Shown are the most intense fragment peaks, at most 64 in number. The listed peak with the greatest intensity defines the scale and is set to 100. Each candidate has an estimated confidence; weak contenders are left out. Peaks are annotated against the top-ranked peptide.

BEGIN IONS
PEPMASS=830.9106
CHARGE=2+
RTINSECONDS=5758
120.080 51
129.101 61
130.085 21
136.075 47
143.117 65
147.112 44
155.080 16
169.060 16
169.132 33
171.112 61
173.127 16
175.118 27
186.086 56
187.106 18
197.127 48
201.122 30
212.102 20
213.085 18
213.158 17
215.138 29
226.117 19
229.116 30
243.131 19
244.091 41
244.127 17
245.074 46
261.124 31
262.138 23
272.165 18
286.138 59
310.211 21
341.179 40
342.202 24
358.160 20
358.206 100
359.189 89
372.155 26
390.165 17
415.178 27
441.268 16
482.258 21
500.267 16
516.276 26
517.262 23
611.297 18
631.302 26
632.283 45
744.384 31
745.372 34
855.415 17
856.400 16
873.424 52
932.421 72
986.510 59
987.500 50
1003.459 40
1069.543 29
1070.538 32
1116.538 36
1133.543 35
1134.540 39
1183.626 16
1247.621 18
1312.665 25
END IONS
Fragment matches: 147.112 y1; 358.206 y3; 516.276 y5; 631.302 y6; 744.384 y7; 873.424 y8; 986.510 y9; 1133.543 y10; 171.112 b2; 286.138 b3; 415.178 b4; 129.101 y1-H2O; 130.085 y1-NH3; 244.127 y2-NH3; 341.179 y3-NH3; 855.415 y8-H2O; 856.400 y8-NH3; 1069.543 y10-CH4SO; 611.297 b6-CH4SO; 143.117 a2; 358.160 internal LDQ(+0.98); 390.165 internal Q(+0.98)LM(+15.99); 1070.538 y10-CH4SO M+1; 1134.540 y10 M+1
Putative peptide: GLDQ(+0.98)LM(+15.99)IELDGTPNK
Confidence: 98%
PTMs: deamidation on Q4 and oxidation on M6; Elemental formula: C70H117N17O27S; Calculated monoisotopic mass: 1659.8026 Da; Error: +2.5 ppm; Share of listed intensity explained: 42%; Backbone bonds with an ion: 11 of 14

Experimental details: Proteins were subjected to digestion with trypsin. Fragmentation by HCD; spectra measured on Q Exactive Plus.